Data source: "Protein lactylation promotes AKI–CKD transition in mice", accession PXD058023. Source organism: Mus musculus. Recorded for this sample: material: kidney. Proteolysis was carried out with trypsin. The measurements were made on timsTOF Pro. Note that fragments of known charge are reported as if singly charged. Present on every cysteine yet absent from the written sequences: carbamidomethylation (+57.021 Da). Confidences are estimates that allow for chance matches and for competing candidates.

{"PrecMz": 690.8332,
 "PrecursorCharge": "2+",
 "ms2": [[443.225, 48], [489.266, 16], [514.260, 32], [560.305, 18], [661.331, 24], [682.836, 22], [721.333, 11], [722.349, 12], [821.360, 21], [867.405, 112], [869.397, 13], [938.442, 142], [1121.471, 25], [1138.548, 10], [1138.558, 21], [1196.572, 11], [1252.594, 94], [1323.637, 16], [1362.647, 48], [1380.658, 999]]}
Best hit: GAGGK[+72.0211]AFCAGGDIK - 90%
Formula: C58H93N17O20S
Theoretical neutral mass: 1379.6503 Da
Error: +1.1 ppm
Explained intensity: 93%
Bond coverage: 9 of 13
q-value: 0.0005
Protein's organism: Mus musculus
Identified fragments:
- b5, 443.23
- y5, 489.27
- b6, 514.26
- y6, 560.31
- b7, 661.33
- b8, 821.36
- y8, 867.41
- y9, 938.44
- b12, 1121.47
- y10, 1138.56
- y12, 1252.59
- y13, 1323.64
- precursor, 1380.66